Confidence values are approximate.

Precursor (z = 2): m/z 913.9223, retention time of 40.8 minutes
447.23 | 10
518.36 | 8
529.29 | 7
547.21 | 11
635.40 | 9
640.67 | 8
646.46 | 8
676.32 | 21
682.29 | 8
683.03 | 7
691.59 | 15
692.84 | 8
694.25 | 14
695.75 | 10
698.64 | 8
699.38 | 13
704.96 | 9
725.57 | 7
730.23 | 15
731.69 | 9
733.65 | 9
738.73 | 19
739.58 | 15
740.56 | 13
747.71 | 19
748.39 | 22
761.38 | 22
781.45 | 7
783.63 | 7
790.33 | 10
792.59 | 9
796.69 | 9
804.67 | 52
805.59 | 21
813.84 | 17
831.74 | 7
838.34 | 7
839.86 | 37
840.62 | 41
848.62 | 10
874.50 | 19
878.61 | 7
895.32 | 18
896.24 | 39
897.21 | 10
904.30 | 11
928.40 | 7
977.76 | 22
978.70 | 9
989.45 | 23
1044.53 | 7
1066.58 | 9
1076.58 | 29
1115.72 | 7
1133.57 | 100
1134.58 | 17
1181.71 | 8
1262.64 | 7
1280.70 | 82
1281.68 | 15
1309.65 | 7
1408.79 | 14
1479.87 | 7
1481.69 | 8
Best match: EAFAQFGSDLDQATQAK
Confidence in the match: very strong, 99%
PTMs: none; Calculated mass: 1825.8483 Da; Precursor mass error: -10.0 ppm; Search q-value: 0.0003; Source protein: ATP synthase subunit alpha (atpA, P37808); Residues: 393-409; Organism: Bacillus subtilis; Order taken from the database: E1-A2, Q15-K17
Fragment assignments: [(1133.57, "y11"), (1280.70, "y12"), (840.62, "y16-H2O++"), (1076.58, "y10"), (989.45, "y9"), (761.38, "y7"), (676.32, "b6-H2O"), (874.50, "y8"), (813.84, "y15++"), (1134.58, "y11 isotope"), (1281.68, "y12 isotope"), (694.25, "b6"), (1408.79, "y13"), (547.21, "b5"), (447.23, "y4"), (1066.58, "b10"), (704.96, "y13++"), (518.36, "y5"), (646.46, "y6"), (1181.71, "b11"), (1481.69, "b14"), (1262.64, "y12-H2O"), (1309.65, "b12"), (529.29, "b5-H2O"), (1479.87, "y14"), (838.34, "b8")]

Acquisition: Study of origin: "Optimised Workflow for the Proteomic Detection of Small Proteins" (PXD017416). The sample was taken from Bacillus subtilis subsp. subtilis str. 168. Sample details: strain: 168 trp+; material: cells (intracellular proteins); extract: Arg-C digest; method: LTQ Orbitrap Elite, CID. Ions fragmented via CID. Fragment tolerance: 0.5 m/z.